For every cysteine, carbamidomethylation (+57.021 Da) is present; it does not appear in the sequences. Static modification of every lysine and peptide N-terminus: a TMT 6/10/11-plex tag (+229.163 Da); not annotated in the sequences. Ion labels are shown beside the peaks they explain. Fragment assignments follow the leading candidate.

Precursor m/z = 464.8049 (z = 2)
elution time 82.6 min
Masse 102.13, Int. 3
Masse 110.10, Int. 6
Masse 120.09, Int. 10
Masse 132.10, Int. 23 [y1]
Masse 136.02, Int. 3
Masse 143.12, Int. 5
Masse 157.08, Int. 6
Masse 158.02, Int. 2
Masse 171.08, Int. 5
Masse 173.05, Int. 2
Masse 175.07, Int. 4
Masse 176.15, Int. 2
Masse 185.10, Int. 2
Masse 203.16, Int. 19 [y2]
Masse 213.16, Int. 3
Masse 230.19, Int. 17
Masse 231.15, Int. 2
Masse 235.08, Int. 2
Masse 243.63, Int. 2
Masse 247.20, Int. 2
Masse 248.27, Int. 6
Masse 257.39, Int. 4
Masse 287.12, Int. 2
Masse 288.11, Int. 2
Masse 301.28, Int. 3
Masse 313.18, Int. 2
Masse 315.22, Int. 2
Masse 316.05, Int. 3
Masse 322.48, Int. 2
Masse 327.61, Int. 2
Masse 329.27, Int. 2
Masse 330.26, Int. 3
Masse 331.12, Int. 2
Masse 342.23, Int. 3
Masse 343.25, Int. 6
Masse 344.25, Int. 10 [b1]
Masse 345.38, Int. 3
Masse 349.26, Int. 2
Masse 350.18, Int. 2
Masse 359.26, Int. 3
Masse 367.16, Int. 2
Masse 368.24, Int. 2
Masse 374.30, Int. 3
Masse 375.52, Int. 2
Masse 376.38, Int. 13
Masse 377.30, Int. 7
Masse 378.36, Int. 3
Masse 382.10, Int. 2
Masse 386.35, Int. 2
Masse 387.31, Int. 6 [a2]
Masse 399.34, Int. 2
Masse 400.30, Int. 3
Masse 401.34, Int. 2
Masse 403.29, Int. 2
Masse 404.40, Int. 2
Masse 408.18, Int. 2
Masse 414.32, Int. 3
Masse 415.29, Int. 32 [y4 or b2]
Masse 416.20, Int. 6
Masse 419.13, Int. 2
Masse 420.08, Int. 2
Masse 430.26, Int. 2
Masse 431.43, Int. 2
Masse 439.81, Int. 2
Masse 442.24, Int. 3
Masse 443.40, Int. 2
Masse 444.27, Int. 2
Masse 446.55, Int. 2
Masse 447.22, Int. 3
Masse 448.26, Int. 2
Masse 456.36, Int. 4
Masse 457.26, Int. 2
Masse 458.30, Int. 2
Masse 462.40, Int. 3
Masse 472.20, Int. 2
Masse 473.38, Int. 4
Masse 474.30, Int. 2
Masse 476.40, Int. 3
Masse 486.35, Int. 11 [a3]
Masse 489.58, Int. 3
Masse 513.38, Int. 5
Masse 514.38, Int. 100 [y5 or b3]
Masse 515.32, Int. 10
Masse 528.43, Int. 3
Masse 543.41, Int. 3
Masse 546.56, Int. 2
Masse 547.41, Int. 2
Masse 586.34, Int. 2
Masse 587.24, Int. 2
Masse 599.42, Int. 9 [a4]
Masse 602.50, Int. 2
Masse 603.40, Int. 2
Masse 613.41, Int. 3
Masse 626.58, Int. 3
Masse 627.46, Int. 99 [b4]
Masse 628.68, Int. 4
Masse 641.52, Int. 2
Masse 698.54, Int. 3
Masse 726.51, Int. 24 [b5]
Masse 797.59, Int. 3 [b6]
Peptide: NAVIVAL
ID confidence: very likely, 90%
Modified residues: only the fixed ones | Molecular formula: C40[13C]4H78N9[15N]O11 | Precursor mass error: -0.4 ppm | Share of listed intensity explained: 53% | Cleavages seen: 4 of 6 | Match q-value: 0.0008 | Source protein: Ubiquitin-conjugating enzyme E2 K (UBE2K, P61086) | Position in protein: 177-183 | Species: Homo sapiens | Precursor neutral mass: 927.595 Da | Order taken from the database: A2-I4

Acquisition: organism=Homo sapiens. Proteolytic enzyme: trypsin. The spectra come from Orbitrap Fusion, and fragmentation was by HCD. Fragment tolerance: 0.5 m/z.